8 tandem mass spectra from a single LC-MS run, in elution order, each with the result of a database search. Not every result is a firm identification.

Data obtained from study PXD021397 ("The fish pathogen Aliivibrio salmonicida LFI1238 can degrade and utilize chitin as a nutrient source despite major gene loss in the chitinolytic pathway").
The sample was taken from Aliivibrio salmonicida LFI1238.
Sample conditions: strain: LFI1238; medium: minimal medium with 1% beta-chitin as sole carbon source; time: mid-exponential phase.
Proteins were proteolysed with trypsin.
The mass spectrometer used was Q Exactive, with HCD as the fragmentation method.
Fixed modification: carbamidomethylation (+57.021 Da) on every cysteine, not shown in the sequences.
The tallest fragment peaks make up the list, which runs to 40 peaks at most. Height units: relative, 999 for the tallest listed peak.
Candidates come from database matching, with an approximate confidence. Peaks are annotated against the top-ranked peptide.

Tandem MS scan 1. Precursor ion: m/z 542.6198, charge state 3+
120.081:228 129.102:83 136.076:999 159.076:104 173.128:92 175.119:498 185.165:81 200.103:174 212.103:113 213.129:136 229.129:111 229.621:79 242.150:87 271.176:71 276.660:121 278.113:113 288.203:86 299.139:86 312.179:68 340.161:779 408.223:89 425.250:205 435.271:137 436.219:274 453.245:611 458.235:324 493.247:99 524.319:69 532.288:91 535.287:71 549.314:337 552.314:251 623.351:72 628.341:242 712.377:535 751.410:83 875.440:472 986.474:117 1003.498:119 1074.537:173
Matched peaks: none
Leading candidate: no peptide assigned
Observed mass: 1624.838 Da

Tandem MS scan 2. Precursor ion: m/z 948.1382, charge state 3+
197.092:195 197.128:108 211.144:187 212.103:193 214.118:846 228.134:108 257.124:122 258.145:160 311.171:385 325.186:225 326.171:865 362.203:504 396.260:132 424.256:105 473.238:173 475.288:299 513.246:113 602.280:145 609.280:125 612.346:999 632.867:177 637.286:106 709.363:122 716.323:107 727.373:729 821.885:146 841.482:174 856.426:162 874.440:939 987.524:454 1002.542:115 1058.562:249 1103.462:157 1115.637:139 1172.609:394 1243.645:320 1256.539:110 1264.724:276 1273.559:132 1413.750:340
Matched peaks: none
Leading candidate: no reliable match
Observed mass: 2841.393 Da

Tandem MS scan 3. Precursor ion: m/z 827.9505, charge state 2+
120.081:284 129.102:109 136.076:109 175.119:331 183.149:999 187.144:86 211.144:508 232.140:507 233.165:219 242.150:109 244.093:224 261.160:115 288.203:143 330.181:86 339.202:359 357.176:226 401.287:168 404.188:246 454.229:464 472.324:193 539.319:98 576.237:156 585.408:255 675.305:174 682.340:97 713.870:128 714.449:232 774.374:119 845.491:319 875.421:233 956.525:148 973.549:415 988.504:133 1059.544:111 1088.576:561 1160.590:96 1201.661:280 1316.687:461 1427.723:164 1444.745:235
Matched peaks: y1 (175.119), y2 (288.203), y3 (401.287), y4 (472.324), y5 (585.408), y6 (714.449), y7 (845.491), y8 (973.549), y9 (1088.576), y10 (1201.661), y11 (1316.687), y12 (1444.745), b2 (211.144), b3 (339.202), b4 (454.229), b6 (682.340), y8-NH3 (956.525), y12-NH3 (1427.723), y12-H2O²⁺ (713.870), a2 (183.149), internal LQ (242.150), internal QD (244.093), internal LQD (357.176)
Leading candidate: PLQDLDQMELALLR, fairly confident, 90%
PTMs: none
Calculated monoisotopic mass: 1653.8760 Da
Share of listed intensity explained: 71%
Observed mass: 1653.886 Da

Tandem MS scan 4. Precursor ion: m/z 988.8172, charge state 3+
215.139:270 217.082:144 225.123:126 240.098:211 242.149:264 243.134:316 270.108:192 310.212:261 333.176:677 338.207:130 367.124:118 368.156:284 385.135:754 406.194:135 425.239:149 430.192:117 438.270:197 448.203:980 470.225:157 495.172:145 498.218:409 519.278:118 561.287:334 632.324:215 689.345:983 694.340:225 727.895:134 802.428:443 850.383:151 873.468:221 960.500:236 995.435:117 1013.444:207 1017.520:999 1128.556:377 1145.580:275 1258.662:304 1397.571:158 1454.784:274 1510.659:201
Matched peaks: y3 (333.176), b2 (243.134), b7 (850.383), b8 (1013.444), b12 (1397.571), b13 (1510.659), y4-NH3 (430.192), b2-H2O (225.123), b3-H2O (338.207), b4-H2O (425.239), b8-H2O (995.435), a2 (215.139), internal ALG (242.149), internal PGD (270.108), internal LPV (310.212), internal PGDD (385.135), internal PVIQ (438.270), internal SEYD (495.172), internal PGDDL (498.218)
Leading candidate: ELLSEYDYPGDDLPVIQGSALGALNGEK at M+1, doubtful, 35%
Observed mass: 2963.430 Da (M+1 peak)

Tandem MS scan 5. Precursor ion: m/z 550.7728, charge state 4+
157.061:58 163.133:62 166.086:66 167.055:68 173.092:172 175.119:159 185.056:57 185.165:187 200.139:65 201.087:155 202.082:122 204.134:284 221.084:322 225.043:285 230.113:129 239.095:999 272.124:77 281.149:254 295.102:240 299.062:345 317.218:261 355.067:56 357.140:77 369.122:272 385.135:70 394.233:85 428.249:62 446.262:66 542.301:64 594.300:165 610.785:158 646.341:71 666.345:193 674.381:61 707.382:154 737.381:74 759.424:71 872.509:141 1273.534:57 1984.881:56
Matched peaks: none
Leading candidate: not identified
Observed mass: 2199.062 Da

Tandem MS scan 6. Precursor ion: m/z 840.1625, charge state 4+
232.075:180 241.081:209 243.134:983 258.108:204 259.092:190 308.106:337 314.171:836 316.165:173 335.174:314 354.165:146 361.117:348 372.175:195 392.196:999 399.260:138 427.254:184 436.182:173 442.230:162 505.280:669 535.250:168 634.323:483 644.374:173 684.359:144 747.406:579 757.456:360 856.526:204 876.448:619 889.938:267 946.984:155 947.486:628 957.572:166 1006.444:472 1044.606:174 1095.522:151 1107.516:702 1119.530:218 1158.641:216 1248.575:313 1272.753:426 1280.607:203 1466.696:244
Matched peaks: none
Leading candidate: no peptide assigned
Observed mass: 3356.621 Da

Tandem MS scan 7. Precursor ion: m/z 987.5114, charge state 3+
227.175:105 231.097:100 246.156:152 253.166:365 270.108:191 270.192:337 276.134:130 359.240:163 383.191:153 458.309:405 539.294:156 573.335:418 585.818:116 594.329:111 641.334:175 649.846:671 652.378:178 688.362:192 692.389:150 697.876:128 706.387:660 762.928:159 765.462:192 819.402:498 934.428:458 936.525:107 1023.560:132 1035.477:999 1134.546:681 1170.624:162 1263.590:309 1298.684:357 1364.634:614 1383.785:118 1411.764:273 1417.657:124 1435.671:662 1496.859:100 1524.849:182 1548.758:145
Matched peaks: none
Leading candidate: no peptide assigned
Observed mass: 2959.512 Da

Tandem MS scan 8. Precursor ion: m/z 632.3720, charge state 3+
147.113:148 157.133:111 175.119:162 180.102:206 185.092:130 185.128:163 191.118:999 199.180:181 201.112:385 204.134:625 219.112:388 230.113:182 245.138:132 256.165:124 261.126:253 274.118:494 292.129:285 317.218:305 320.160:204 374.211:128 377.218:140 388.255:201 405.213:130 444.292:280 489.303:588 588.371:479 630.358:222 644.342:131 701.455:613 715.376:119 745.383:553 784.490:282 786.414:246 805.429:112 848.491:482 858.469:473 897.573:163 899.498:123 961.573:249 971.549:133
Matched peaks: none
Leading candidate: unidentified
Observed mass: 1894.094 Da